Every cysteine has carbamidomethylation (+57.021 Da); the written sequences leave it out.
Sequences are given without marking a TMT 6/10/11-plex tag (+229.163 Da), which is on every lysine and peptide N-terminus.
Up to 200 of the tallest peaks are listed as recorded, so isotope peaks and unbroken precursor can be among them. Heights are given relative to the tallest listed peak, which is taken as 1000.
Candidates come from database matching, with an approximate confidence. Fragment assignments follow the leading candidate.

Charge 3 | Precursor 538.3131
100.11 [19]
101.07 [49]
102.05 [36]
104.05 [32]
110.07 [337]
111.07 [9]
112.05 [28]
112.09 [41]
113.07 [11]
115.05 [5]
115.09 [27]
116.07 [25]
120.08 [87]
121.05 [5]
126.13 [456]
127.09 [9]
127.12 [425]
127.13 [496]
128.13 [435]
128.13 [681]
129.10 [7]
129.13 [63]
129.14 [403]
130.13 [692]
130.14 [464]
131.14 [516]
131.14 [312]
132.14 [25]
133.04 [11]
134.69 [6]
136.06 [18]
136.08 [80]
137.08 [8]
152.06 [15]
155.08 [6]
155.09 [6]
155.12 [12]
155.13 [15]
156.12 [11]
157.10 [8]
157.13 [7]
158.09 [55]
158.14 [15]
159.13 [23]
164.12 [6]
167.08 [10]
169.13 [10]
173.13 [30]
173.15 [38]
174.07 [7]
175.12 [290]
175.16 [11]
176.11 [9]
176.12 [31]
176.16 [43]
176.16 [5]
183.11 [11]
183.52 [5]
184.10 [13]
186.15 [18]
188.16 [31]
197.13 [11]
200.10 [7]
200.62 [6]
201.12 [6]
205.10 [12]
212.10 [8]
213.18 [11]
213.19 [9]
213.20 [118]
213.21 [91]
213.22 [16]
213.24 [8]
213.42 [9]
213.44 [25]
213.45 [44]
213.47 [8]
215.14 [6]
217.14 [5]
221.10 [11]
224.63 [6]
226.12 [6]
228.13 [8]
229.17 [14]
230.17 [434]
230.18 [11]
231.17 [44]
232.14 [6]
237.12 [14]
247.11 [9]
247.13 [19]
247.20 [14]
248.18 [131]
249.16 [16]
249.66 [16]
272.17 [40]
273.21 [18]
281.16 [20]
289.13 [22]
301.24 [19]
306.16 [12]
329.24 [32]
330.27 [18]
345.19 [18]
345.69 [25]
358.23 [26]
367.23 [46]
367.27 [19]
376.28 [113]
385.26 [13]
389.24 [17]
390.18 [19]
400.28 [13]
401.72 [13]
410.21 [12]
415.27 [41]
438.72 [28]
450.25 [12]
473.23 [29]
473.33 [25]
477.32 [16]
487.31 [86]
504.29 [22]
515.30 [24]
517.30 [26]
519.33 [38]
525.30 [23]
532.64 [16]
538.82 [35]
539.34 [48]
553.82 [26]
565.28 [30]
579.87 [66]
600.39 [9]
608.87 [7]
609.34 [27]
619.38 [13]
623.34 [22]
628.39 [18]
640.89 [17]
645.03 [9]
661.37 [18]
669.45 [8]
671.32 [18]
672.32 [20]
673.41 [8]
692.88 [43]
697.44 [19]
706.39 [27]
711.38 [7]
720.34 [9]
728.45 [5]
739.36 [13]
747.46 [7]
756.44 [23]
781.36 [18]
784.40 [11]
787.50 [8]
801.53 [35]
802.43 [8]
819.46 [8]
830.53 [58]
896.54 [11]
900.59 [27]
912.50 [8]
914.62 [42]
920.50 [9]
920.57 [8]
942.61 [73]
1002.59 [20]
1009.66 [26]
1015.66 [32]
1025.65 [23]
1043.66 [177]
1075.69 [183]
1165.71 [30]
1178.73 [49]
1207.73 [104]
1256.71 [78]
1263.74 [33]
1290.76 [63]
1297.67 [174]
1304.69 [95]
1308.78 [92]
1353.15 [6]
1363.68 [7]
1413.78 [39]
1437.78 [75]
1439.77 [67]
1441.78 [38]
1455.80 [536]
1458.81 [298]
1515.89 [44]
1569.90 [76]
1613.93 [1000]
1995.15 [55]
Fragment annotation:
101.07: Imm-Q
104.05: Imm-M
112.09: Imm-R-NH3
126.13: reporter
127.12: reporter
127.13: reporter
128.13: reporter
128.13: reporter
129.13: reporter
129.14: reporter
130.13: reporter
130.14: reporter
131.14: reporter
131.14: reporter
132.14: reporter isotope
136.08: Imm-Y
137.08: Imm-Y isotope
158.09: y1-NH3
175.12: y1
176.12: y1 isotope
230.17: tag ion
231.17: tag ion isotope
289.13: y2-NH3
306.16: y2
358.23: b1
390.18: y3-NH3
415.27: b3 2+
671.32: y5
784.40: y6
801.53: a3
914.62: a4
942.61: b4
1015.66: a5
1025.65: b5-H2O
1043.66: b5
Call: QNKLTYTMR 0.90
Mass error: +0.1 ppm; Explained intensity: 51%; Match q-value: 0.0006; Protein: U5 small nuclear ribonucleoprotein 40 kDa protein (SNRNP40, Q96DI7); Location: 224-232; Taxon: Homo sapiens; Stretches of unproven order: N2-K3, Y6-T7

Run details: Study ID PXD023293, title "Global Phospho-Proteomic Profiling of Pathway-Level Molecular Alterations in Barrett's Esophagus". The origin of the sample is Homo sapiens. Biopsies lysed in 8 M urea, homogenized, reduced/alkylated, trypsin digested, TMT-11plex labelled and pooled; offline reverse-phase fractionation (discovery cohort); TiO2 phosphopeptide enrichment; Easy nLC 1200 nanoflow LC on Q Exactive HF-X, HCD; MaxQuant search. Proteolysis was carried out with trypsin. The peptides were measured on Q Exactive HF-X. Multiply charged fragments may be listed at their singly charged m/z, since the data were charge-deconvoluted.